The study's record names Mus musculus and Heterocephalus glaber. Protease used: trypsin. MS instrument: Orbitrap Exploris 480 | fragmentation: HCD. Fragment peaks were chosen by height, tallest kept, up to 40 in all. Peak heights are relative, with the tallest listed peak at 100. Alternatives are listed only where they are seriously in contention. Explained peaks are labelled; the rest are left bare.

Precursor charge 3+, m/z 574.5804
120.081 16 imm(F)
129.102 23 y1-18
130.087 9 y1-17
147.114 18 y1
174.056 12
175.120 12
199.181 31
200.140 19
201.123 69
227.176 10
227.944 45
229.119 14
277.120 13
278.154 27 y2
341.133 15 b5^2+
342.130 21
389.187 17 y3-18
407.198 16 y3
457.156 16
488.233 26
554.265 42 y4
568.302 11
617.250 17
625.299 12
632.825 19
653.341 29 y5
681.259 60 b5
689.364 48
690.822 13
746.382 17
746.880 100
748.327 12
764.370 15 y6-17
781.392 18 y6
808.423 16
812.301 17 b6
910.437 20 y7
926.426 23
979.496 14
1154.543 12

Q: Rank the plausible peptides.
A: KM(+15.99)EM(+15.99)EMEQVFEMK, 0.98